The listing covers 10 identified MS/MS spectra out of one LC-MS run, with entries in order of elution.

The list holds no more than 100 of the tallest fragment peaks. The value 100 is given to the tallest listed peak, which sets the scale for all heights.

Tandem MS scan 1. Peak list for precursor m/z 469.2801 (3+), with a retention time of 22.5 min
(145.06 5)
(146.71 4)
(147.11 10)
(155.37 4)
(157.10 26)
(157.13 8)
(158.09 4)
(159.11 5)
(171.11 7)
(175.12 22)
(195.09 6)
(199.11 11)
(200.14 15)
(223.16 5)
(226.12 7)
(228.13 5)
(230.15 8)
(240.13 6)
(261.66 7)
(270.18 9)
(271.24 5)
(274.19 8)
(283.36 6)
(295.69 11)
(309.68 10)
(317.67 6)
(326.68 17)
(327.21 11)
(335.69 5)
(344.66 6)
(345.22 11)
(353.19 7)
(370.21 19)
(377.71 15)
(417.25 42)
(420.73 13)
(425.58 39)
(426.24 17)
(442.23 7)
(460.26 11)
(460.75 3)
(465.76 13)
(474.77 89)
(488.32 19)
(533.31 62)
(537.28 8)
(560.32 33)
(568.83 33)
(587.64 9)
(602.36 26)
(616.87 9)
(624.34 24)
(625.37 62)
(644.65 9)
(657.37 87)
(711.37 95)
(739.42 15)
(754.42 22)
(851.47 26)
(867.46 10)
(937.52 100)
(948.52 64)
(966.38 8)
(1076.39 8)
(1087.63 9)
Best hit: GVLAKPTHNTIVR - 99%
Cleavages seen: 10 of 12 | Order not fixed by the main ion series: G1-V2, T10-I11
Annotation: 157.10 b2 | 158.09 y1-NH3 | 175.12 y1 | 270.18 b3 | 274.19 y2 | 327.21 KPT internal | 370.21 y6++ | 417.25 y11+++ | 420.73 y7++ | 460.26 y8-H2O++ | 460.75 y8-NH3++ | 488.32 y4 | 533.31 y9++ | 560.32 y10-NH3++ | 568.83 y10++ | 602.36 y5 | 625.37 y11++ | 739.42 y6 | 937.52 y8
Likely co-fragmented peptide: AGVSGYASVK, charge 2, m/z 469.75; its peaks: 147.11 y1 | 228.13 b3 | 624.34 y6 | 711.37 y7 | 867.46 y9

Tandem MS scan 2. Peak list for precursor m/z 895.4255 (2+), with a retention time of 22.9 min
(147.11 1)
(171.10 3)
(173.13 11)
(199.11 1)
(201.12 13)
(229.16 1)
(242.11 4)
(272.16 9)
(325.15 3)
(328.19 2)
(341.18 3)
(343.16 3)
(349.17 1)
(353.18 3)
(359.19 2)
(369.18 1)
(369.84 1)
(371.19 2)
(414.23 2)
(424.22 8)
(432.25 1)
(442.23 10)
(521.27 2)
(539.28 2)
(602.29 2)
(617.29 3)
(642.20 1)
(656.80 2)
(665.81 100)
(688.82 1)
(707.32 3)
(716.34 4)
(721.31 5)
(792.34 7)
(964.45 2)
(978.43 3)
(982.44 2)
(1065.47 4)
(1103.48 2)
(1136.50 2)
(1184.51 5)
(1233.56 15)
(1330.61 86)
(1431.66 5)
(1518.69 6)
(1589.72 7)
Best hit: TVASTPPASSVAGGEESDK - 99%
Cleavages seen: 12 of 18 | Order not fixed by the main ion series: T1-V2, S10-V11, G13-E16, S17-D18
Annotation: 147.11 y1 | 173.13 a2 | 199.11 TP internal | 201.12 b2 | 272.16 b3 | 341.18 b4-H2O | 343.16 PASS internal | 349.17 y3 | 353.18 PPAS internal | 359.19 b4 | 442.23 b5-H2O | 539.28 b6-H2O | 617.29 y13++ | 656.80 y14-H2O++ | 665.81 y14++ | 707.32 y15-H2O++ | 716.34 y15++ | 721.31 y7 | 792.34 y8 | 978.43 y10 | 1065.47 y11 | 1136.50 y12 | 1233.56 y13 | 1330.61 y14 | 1431.66 y15 | 1518.69 y16 | 1589.72 y17

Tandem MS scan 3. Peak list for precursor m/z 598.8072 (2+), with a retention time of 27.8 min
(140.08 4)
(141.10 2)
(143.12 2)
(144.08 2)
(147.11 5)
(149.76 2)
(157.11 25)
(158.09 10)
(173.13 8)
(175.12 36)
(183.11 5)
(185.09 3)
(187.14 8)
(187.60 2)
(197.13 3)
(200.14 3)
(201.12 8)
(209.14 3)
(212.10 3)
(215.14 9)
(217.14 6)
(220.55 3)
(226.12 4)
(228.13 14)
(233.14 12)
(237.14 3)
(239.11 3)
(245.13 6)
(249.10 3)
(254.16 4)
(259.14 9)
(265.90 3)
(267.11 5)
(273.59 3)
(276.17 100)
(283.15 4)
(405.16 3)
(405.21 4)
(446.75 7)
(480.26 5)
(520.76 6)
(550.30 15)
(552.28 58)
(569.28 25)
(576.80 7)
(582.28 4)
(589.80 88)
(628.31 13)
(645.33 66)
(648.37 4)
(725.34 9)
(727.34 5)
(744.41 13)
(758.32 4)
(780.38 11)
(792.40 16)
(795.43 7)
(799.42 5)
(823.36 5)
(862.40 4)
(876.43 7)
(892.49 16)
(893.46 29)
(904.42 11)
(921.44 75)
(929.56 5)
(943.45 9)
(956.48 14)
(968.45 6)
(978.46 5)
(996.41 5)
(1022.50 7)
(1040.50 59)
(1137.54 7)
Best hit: RPYLDFETR - 99%
Cleavages seen: 7 of 8 | Order not fixed by the main ion series: L4-D5
Annotation: 158.09 y1-NH3 | 175.12 y1 | 237.14 b2-NH3 | 254.16 b2 | 259.14 y2-NH3 | 276.17 y2 | 405.21 y3 | 520.76 y8++ | 552.28 y4 | 589.80 prec-H2O++ | 628.31 b5-NH3 | 645.33 b5 | 780.38 y6 | 792.40 b6 | 904.42 b7-NH3 | 921.44 b7 | 943.45 y7 | 1022.50 b8 | 1040.50 y8

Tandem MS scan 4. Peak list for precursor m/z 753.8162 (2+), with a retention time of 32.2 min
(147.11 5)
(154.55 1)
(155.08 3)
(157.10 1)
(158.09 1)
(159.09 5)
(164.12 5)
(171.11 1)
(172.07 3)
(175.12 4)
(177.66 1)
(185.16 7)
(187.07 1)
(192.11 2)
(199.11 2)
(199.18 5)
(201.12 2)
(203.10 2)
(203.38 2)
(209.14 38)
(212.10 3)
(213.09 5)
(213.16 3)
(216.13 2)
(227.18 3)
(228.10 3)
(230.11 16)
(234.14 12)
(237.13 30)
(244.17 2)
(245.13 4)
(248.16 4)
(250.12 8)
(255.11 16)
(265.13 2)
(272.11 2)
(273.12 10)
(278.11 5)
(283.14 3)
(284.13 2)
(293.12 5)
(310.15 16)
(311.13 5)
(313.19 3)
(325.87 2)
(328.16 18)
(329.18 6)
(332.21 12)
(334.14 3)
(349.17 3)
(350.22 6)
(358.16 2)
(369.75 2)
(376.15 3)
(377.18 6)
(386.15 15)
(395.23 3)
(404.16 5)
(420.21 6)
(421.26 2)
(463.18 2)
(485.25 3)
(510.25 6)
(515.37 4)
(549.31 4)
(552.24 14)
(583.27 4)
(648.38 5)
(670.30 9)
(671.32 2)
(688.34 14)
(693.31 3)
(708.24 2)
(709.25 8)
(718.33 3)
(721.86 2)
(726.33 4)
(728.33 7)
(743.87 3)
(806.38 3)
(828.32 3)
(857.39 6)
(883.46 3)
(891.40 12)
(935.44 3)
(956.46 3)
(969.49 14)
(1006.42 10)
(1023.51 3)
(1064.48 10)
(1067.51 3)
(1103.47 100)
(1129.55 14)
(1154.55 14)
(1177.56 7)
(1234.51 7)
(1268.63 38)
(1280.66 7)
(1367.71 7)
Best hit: GGGTMPDYSMDFTK - 99%
Cleavages seen: 10 of 13 | Order not fixed by the main ion series: S9-M10
Annotation: 147.11 y1 | 172.07 b3 | 245.13 a4 | 248.16 y2 | 255.11 b4-H2O | 273.12 b4 | 376.15 PDY internal | 386.15 b5-H2O | 395.23 y3 | 404.16 b5 | 463.18 PDYS internal | 510.25 y4 | 552.24 y9++ | 709.25 PDYSMD internal | 728.33 y6 | 891.40 y7 | 1006.42 y8 | 1103.47 y9 | 1234.51 y10
Likely co-fragmented peptide: HVLAQVWSYADSK, charge 2, m/z 752.38; its peaks: 234.14 y2 | 237.13 b2 | 349.17 y3 | 350.22 b3 | 420.21 y4 | 421.26 b4 | 549.31 b5 | 583.27 y5 | 648.38 b6 | 670.30 y6 | 1154.55 y10

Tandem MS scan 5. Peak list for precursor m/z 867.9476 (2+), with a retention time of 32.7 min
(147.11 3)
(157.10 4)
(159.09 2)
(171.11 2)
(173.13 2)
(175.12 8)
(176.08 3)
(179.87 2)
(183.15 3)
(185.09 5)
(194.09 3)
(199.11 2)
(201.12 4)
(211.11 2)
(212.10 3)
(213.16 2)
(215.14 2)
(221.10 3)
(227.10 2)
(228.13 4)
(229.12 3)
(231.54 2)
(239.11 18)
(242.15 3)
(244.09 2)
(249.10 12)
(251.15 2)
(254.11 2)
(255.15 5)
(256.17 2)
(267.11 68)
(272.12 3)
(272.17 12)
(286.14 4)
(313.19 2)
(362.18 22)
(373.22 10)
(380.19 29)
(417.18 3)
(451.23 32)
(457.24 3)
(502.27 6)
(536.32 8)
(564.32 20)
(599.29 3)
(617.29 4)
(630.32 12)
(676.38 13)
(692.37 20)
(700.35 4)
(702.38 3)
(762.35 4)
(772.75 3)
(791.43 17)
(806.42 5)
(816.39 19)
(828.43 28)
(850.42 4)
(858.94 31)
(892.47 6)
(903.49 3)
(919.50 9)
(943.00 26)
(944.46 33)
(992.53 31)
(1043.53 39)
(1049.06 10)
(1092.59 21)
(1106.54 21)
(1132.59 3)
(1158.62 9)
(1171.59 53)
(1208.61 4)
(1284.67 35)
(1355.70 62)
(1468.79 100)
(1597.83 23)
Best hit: HEIALQVQWQETPR - 99%
Cleavages seen: 13 of 13 | Order not fixed by the main ion series: none
Annotation: 159.09 W immonium | 175.12 y1 | 228.13 QV internal | 239.11 a2 | 242.15 LQ internal | 249.10 b2-H2O | 255.15 y2-NH3 | 267.11 b2 | 272.17 y2 | 313.19 ALQ internal | 362.18 b3-H2O | 373.22 y3 | 380.19 b3 | 451.23 b4 | 502.27 y4 | 536.32 a5 | 564.32 b5 | 630.32 y5 | 692.37 b6 | 791.43 b7 | 816.39 y6 | 858.94 prec-H2O++ | 919.50 b8 | 944.46 y7 | 1043.53 y8 | 1171.59 y9 | 1284.67 y10 | 1355.70 y11 | 1468.79 y12 | 1597.83 y13

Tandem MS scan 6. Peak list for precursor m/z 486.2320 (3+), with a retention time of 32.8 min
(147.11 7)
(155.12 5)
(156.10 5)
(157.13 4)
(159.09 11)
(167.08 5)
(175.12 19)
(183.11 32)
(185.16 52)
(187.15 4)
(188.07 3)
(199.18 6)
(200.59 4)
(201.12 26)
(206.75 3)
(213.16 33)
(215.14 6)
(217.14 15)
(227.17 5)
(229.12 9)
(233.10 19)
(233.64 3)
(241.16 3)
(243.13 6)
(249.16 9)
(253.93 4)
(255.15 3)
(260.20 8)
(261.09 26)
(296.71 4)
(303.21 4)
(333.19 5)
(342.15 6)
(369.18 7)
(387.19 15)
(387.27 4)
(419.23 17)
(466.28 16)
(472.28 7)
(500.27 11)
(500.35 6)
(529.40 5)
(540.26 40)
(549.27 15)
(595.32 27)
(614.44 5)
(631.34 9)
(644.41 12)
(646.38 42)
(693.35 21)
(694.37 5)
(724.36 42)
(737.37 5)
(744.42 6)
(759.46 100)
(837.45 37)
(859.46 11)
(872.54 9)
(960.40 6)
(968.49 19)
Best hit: EVMEMLEEYKR - 99%
Cleavages seen: 9 of 10 | Order not fixed by the main ion series: E1-V2
Annotation: 175.12 y1 | 201.12 a2 | 229.12 b2 | 233.64 y3++ | 303.21 y2 | 342.15 b3-H2O | 419.23 y6++ | 466.28 y3 | 540.26 y8-H2O++ | 549.27 y8++ | 595.32 y4 | 724.36 y5 | 837.45 y6 | 968.49 y7

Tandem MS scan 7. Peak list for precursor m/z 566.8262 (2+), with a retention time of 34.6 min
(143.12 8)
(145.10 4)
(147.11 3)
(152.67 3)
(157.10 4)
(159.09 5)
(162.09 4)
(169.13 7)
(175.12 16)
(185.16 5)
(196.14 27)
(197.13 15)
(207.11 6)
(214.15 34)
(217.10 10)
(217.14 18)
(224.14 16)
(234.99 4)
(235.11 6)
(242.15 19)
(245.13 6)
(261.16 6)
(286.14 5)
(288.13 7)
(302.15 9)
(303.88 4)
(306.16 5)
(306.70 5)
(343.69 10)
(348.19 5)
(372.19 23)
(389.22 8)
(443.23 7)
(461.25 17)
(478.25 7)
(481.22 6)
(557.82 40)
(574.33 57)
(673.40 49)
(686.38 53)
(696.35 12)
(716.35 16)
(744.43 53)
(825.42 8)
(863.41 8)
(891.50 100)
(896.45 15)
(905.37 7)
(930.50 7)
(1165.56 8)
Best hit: QLFAVLQSAR - 99%
Cleavages seen: 6 of 9 | Order not fixed by the main ion series: Q1-L2, Q7-A9
Annotation: 175.12 y1 | 214.15 a2 | 224.14 b2-H2O | 242.15 b2 | 261.16 LF internal | 372.19 b3-NH3 | 389.22 b3 | 443.23 b4-NH3 | 461.25 y4 | 557.82 prec-H2O++ | 574.33 y5 | 673.40 y6 | 744.43 y7 | 891.50 y8

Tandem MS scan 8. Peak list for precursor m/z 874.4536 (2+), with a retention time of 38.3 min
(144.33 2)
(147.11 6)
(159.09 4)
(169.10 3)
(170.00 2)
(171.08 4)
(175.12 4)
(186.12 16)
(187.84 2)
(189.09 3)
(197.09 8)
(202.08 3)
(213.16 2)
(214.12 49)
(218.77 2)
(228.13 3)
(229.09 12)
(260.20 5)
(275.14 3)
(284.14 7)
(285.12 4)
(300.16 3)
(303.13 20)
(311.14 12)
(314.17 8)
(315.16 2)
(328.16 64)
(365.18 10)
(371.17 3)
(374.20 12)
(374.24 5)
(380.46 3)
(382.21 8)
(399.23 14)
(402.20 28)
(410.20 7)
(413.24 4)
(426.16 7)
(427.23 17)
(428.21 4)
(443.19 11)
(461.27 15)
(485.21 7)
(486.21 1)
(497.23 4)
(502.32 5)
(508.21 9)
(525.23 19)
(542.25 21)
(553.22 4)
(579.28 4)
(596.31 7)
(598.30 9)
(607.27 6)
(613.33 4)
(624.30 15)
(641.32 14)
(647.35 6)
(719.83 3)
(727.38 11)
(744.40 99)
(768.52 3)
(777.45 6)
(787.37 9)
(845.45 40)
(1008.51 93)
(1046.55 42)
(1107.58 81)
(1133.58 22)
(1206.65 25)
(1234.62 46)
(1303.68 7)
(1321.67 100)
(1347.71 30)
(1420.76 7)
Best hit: VNNVDVVYTPWSNLK - 99%
Cleavages seen: 13 of 14 | Order not fixed by the main ion series: V1-N2
Annotation: 147.11 y1 | 159.09 W immonium | 186.12 a2 | 197.09 b2-NH3 | 202.08 SN internal | 214.12 b2 | 228.13 NL internal | 229.09 NN internal | 260.20 y2 | 284.14 PW internal | 300.16 a3 | 311.14 b3-NH3 | 314.17 VDV internal | 315.16 SNL internal | 328.16 b3 | 371.17 PWS internal | 374.24 y3 | 399.23 a4 | 410.20 b4-NH3 | 413.24 VDVV internal | 427.23 b4 | 428.21 NVDV internal | 443.19 NNVD internal | 461.27 y4 | 485.21 PWSN internal | 525.23 b5-NH3 | 542.25 b5 | 598.30 PWSNL internal | 613.33 a6 | 624.30 b6-NH3 | 641.32 b6 | 647.35 y5 | 727.38 y6-NH3 | 744.40 y6 | 845.45 y7 | 1008.51 y8 | 1107.58 y9 | 1206.65 y10 | 1303.68 y11-H2O | 1321.67 y11
Likely co-fragmented peptide: STNVITSPGDFQLELK, charge 2, m/z 874.96; its peaks: 189.09 b2 | 303.13 b3 | 402.20 b4 | 502.32 y4 | 777.45 y6 | 1046.55 y9 | 1133.58 y10 | 1234.62 y11 | 1347.71 y12

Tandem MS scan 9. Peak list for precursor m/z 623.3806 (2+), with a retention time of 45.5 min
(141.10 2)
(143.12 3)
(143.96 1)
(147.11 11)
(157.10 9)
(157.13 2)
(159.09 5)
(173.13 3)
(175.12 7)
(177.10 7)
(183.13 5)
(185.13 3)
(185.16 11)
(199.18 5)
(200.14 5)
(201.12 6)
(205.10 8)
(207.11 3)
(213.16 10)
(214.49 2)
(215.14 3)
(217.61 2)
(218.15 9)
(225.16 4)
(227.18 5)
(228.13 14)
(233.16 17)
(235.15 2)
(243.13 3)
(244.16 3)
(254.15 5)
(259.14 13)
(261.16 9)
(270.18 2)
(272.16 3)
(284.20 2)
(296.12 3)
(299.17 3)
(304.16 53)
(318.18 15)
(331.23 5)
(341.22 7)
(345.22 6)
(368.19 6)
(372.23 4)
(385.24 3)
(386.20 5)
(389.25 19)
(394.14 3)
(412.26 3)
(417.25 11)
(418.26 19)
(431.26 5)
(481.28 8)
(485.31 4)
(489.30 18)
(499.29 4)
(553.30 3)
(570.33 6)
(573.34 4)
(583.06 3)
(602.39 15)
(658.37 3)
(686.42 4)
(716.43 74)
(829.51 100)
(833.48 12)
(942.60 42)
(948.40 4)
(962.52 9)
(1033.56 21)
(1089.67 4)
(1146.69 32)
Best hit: VGFLINLASLAK - 99%
Cleavages seen: 11 of 11 | Order not fixed by the main ion series: none
Annotation: 147.11 y1 | 157.10 b2 | 157.13 LA-CO internal | 177.10 GF-CO internal | 185.13 LA internal | 199.18 LI-CO internal | 200.14 y2-H2O | 201.12 y2-NH3 | 205.10 GF internal | 218.15 y2 | 227.18 LI internal | 228.13 IN internal | 233.16 FL-CO internal | 254.15 LAS-H2O internal | 261.16 FL internal | 272.16 LAS internal | 299.17 NLA internal | 304.16 b3 | 318.18 GFL internal | 331.23 y3 | 341.22 LIN internal | 385.24 LASL internal | 386.20 NLAS internal | 389.25 a4 | 412.26 INLA internal | 417.25 b4 | 418.26 y4 | 431.26 GFLI internal | 489.30 y5 | 602.39 y6 | 716.43 y7 | 829.51 y8 | 942.60 y9 | 1089.67 y10 | 1146.69 y11

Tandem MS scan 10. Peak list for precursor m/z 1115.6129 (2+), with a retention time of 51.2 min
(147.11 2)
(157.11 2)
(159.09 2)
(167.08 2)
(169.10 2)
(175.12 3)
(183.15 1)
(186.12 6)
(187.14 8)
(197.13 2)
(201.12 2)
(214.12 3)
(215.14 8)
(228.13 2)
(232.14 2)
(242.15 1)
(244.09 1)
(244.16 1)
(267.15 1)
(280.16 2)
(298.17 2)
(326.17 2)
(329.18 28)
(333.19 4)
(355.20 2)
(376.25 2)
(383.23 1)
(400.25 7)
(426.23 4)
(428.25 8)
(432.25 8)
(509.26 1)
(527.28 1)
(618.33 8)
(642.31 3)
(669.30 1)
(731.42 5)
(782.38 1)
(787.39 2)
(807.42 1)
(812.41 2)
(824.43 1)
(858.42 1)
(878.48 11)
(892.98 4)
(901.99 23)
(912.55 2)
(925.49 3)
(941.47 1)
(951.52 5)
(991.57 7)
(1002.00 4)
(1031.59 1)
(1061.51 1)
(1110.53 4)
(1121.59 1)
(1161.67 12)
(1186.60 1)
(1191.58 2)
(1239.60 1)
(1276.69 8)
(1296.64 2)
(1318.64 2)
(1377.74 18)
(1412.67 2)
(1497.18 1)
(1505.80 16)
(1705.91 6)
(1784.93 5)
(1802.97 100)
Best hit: TLNVPSLQTDGLIFLWVTGR - 99%
Cleavages seen: 16 of 19 | Order not fixed by the main ion series: T1-L2, S6-L7, G11-L12
Annotation: 157.11 y1-H2O | 159.09 W immonium | 175.12 y1 | 186.12 NV-CO internal | 187.14 a2 | 197.13 b2-H2O | 201.12 SL internal | 214.12 NV internal | 215.14 b2 | 228.13 LN internal | 232.14 y2 | 242.15 LQ internal | 280.16 PSL-H2O internal | 298.17 PSL internal | 329.18 b3 | 333.19 y3 | 400.25 a4 | 426.23 PSLQ internal | 428.25 b4 | 432.25 y4 | 527.28 PSLQT internal | 618.33 y5 | 642.31 PSLQTD internal | 731.42 y6 | 878.48 y7 | 892.98 y16-H2O++ | 901.99 y16++ | 951.52 y17++ | 991.57 y8 | 1161.67 y10 | 1276.69 y11 | 1377.74 y12 | 1505.80 y13 | 1705.91 y15 | 1802.97 y16

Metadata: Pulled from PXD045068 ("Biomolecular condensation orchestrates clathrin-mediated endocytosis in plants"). Sample origin: Arabidopsis thaliana. The study asks how the disordered TPLATE complex subunits AtEH1 and AtEH2 drive biomolecular condensation during clathrin-mediated endocytosis in plants. Proximity labelling with AtEH1 fused to TurboID in Arabidopsis cell suspension cultures identified proximal proteins, compared against a large set of TurboID experiments with unrelated baits. The sample: strain: PSB-D; material: cell suspension culture. The proteins were cleaved with trypsin. MS used: Q Exactive.